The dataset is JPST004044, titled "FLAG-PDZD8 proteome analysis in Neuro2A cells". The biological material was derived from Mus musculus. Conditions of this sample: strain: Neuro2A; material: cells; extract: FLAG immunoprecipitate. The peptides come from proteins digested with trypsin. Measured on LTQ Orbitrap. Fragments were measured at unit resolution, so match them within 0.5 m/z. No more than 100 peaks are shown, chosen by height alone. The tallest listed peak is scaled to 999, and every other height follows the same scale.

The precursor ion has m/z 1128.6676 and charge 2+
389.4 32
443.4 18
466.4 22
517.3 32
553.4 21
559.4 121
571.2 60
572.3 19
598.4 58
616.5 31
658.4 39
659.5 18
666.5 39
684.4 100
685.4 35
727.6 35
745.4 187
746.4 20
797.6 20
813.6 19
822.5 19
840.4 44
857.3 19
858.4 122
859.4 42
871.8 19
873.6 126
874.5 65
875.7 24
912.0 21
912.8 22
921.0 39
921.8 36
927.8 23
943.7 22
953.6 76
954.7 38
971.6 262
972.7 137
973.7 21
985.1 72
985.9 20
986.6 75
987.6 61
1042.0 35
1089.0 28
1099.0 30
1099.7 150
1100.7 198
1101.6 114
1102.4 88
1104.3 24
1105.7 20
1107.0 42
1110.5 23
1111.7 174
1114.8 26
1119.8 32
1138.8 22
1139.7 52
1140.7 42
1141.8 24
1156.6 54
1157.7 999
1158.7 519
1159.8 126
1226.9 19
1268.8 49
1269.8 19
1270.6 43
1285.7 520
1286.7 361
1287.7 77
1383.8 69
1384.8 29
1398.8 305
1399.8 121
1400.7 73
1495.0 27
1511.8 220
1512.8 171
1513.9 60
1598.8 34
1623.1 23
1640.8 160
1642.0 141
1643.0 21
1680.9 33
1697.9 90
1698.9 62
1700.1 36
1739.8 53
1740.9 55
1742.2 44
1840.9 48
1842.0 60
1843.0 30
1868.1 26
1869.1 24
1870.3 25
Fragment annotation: y5+ = 559.4; y6+ +V = 658.4; y8+ +QS = 873.6; y9+ +L = 986.6; y10+ +N = 1100.7; y11+ +G = 1157.7; y12+ +K = 1285.7; y13+ +I = 1398.8; y15+ +EL = 1640.8; y17++ +TV = 921.0; b5+ = 517.3; b6+ +V = 616.5; b8+ +EL = 858.4; b9+ +I = 971.6; b10+ +K = 1099.7; b11+ +G = 1156.6; b12+ +N = 1270.6; b13+ +L = 1383.8; b15+ +QS = 1598.8; b16+ +V = 1697.9; b18+ +GL = 1868.1; y12-NH3+ = 1268.8; b6-H2O+ = 598.4; b8-H2O+ = 840.4; b9-H2O+ = 953.6; b16-NH3+ = 1680.9; b7+ or y7+ = 745.4; b14+ or y14+ = 1511.8; precursor-H2O++ = 1119.8; y6+ 13C = 659.5; b8+ 13C = 859.4; y8+ 13C = 874.5; b9+ 13C = 972.7; y10+ 13C = 1101.6; y11+ 13C = 1158.7; y12-NH3+ 13C = 1269.8; y12+ 13C = 1286.7; b13+ 13C = 1384.8; y13+ 13C = 1399.8; y15+ 13C = 1642.0; b16+ 13C = 1698.9; b18+ 13C = 1869.1
Interpretation: SSIKTVELIKGNLQSVGLTLR
Certainty: near certain, 99%
Modifications: none; Theoretical neutral mass: 2255.3213 Da; Bond coverage: 12 of 20; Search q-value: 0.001; Protein: PDZ domain-containing protein 8 (Pdzd8, B9EJ80); Location: 361-381; Organism: Mus musculus; Neutral mass: 2255.321 Da; Residues whose order the peaks leave open: S1-K4, E7-L8, Q14-S15, G17-L18, T19-R21